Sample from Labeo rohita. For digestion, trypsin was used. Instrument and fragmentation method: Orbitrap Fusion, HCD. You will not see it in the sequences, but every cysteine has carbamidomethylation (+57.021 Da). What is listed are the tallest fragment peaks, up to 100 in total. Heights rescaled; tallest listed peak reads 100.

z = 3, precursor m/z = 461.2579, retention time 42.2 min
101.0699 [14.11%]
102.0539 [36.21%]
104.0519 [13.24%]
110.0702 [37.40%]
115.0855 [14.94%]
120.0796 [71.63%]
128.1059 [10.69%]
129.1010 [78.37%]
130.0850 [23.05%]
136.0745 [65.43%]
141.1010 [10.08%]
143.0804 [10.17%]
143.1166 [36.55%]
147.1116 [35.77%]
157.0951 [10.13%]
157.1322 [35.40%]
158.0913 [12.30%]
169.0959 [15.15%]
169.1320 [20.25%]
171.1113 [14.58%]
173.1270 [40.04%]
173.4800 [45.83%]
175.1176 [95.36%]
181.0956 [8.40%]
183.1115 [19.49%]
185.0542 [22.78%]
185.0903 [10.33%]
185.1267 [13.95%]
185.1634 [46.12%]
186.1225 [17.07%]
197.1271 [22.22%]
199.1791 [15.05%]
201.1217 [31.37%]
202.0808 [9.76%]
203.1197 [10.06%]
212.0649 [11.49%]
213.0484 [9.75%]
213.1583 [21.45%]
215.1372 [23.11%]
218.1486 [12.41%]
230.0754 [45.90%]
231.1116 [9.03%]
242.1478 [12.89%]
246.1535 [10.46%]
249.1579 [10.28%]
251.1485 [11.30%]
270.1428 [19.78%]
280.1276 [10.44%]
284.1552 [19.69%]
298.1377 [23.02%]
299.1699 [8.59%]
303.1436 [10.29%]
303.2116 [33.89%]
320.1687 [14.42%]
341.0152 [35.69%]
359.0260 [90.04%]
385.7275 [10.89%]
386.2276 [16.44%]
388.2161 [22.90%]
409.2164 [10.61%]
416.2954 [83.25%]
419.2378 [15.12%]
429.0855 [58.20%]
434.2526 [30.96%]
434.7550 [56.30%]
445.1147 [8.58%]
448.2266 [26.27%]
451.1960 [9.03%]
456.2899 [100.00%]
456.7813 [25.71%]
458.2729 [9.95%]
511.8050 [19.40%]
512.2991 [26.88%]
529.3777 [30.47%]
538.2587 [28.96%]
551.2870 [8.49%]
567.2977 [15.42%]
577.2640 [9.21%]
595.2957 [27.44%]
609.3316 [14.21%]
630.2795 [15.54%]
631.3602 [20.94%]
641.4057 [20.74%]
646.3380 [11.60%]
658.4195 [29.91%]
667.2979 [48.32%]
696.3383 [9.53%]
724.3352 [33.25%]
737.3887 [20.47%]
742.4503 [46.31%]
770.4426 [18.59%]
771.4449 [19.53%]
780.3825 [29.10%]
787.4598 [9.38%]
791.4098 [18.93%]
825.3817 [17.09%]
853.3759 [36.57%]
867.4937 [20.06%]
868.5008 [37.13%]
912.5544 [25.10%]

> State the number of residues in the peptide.
Its length is 10 residues.

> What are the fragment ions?
  175.1176 y1
  303.2116 y2
  416.2954 y3
  529.3777 y4
  658.4195 y5
  787.4598 y6
  320.1687 b2
  448.2266 b3
  595.2957 b4
  724.3352 b5
  853.3759 b6
  158.0913 y1-17
  303.1436 b2-17
  567.2977 a4
  696.3383 a5
  825.3817 a6
  101.0699 imm(Q)
  102.0539 imm(E)
  120.0796 imm(F)
  136.0745 imm(Y)

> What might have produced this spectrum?
- YRQFEEILKR (99%)

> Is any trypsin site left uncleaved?
Yes; the enzyme missed 2, after R2 and K9.

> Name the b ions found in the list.
b2, b3, b4, b5 and b6.

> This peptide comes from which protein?
creatine kinase (ROHU_021938, A0A498MSZ6), residues 353 to 362.